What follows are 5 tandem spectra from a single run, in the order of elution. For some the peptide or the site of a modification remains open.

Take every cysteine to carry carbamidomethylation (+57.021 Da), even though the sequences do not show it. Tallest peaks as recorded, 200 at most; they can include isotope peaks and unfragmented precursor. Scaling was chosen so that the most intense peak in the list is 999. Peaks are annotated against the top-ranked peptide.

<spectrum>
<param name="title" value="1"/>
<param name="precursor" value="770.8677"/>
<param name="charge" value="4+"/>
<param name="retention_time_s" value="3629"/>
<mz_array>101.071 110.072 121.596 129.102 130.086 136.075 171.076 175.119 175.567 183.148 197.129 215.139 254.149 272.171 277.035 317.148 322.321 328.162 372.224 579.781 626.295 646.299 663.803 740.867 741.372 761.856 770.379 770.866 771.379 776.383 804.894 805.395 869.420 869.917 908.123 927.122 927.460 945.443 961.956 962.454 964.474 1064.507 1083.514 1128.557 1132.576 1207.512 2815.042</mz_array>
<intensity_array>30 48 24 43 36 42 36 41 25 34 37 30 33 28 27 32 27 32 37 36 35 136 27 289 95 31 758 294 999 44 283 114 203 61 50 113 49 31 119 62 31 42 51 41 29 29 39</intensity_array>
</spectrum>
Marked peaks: 175.119 y1 +R; 646.299 y6; 740.867 y15^2; 776.383 y16^2 +A; 804.894 y17^2 +G; 869.420 y18^2 +E; 961.956 y20^2 +GQ; 908.123 y28^3; 927.122 y29^3 +G; 579.781 b12^2; 328.162 y3-NH3; 663.803 b14-NH3^2; 770.866 precursor^4; 171.076 internal-P[Oxidation]G; 101.071 immonium Q; 110.072 immonium H; 741.372 y15^2 isotope; 805.395 y17^2 isotope; 869.917 y18^2 isotope; 927.460 y29^3 isotope; 962.454 y20^2 isotope
Candidates: {"GDEGPIGHQGPIGQEGAPGRPGSP[Oxidation]GLP[Oxidation]GMP[Oxidation]GR": "10%", "GDEGPIGHQGPIGQEGAP[Oxidation]GRPGSPGLP[Oxidation]GMP[Oxidation]GR": "10%", "GDEGPIGHQGPIGQEGAPGRP[Oxidation]GSPGLP[Oxidation]GMP[Oxidation]GR": "10%"}
The fragments leave the site open.

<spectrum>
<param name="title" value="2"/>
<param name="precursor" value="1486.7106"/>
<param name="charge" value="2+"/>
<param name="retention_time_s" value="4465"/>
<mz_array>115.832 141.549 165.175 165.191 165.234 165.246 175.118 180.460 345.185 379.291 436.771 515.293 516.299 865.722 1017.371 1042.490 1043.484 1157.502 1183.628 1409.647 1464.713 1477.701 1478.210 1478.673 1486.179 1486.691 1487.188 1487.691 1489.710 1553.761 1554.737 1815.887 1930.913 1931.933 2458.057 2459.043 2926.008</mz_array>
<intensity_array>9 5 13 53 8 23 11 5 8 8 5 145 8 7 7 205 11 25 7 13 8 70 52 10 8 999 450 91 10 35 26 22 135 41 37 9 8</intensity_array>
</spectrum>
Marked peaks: 175.118 y1 +R; 345.185 y3 +P[Oxidation]G; 515.293 y5 +GL; 1042.490 y11; 1157.502 y12 +D; 1409.647 y30^2; 1489.710 b17; 1815.887 b20 +P[Oxidation]GR; 1930.913 b21 +D; 1477.701 precursor-H2O^2; 1486.691 precursor^2; 516.299 y5 isotope; 1478.210 precursor-H2O^2 isotope; 1487.188 precursor^2 isotope; 1487.691 precursor^2 2nd isotope; 1931.933 b21 isotope
Candidates: {"GPP[Oxidation]GPQGLP[Oxidation]GLAGTAGEP[Oxidation]GRDGNPGSDGLP[Oxidation]GR": "35%"}

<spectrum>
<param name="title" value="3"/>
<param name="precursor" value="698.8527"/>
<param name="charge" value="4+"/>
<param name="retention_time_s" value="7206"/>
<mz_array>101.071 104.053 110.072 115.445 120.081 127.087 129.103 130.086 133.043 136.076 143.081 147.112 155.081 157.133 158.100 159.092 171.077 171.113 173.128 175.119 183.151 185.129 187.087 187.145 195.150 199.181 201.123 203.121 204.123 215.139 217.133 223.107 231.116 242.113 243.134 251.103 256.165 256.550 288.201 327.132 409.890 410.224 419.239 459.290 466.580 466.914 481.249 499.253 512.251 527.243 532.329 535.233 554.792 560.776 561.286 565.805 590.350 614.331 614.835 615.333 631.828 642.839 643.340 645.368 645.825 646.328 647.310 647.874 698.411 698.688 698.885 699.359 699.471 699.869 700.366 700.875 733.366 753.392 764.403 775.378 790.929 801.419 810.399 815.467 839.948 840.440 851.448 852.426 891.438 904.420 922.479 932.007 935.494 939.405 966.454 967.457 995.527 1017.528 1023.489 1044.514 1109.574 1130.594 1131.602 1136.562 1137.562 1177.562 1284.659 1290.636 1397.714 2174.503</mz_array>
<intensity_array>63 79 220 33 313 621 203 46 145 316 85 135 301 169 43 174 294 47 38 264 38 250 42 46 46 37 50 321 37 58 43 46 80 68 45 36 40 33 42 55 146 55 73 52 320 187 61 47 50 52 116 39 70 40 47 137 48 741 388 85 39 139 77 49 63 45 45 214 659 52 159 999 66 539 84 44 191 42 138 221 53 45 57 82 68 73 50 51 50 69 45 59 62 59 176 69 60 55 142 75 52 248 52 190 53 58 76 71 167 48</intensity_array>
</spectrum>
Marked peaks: 175.119 y1 +R; 775.378 y7; 614.331 y11^2; 409.890 y11^3; 1284.659 y12 +G; 642.839 y12^2; 1290.636 y25^2; 645.825 y25^4; 1136.562 b23^2; 104.053 immonium M; 136.076 immonium Y; 410.224 y11^3 isotope; 614.835 y11^2 isotope; 615.333 y11^2 2nd isotope; 643.340 y12^2 isotope
Candidates: {"NPPTYSSSTSMAAVIGNPKLPSAVMDR selected as M+1": "45%"}

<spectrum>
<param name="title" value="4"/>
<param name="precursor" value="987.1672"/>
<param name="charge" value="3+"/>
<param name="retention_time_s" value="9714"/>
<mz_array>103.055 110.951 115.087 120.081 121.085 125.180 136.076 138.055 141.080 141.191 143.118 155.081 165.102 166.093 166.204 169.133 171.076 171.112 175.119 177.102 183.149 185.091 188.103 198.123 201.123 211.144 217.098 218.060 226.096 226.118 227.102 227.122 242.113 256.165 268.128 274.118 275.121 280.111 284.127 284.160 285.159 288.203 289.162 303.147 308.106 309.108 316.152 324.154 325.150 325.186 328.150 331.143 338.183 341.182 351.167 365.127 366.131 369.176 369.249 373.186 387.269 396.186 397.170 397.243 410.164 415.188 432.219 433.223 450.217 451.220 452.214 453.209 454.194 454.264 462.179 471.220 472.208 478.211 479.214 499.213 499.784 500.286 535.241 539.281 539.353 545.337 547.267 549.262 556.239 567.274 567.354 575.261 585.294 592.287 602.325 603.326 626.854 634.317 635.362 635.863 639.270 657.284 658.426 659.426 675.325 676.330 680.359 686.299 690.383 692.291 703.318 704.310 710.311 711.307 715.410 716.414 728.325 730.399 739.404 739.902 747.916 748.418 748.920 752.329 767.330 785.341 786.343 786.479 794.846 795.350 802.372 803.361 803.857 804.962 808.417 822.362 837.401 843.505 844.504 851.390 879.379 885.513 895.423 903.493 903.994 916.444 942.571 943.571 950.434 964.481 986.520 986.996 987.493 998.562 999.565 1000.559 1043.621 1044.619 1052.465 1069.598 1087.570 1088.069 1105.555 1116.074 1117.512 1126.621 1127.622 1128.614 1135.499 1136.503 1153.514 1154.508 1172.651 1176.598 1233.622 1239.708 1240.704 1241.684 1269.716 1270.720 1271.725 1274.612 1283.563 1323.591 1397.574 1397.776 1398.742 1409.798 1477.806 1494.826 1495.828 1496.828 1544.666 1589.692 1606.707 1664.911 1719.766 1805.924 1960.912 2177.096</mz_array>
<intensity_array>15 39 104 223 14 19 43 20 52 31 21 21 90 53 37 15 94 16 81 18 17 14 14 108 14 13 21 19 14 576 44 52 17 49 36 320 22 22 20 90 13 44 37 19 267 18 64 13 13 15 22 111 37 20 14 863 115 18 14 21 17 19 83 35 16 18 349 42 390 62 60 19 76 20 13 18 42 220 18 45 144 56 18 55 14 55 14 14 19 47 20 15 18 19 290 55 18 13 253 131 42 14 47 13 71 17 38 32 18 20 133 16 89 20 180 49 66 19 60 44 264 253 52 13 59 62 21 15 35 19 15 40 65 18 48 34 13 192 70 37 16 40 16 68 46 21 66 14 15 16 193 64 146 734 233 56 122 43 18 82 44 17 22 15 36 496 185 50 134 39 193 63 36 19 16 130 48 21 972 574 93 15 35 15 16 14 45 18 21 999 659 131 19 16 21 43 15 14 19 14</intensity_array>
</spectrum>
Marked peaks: no assignments
Candidates: unidentified

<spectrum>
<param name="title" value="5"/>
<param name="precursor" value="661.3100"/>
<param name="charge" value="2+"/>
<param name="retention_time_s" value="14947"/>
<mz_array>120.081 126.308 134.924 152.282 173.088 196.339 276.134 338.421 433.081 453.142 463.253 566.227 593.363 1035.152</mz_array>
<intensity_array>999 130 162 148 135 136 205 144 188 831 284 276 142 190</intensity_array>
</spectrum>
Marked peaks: no assignments
Candidates: not identified

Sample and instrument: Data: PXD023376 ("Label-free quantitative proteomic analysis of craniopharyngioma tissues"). The sample was sourced from Homo sapiens. Label-free proteomic comparison of the two craniopharyngioma subtypes, adamantinomatous (ACP) and papillary (PCP), using frozen tumor tissue. Six ACP and six PCP tumors were each analysed by single-run LC-MS/MS to find subtype-associated protein changes. Sample conditions: material: tumor tissue; clinical group: papillary craniopharyngioma. The digesting enzyme was trypsin. Instrument used: Q Exactive Plus. Fragmentation used: HCD.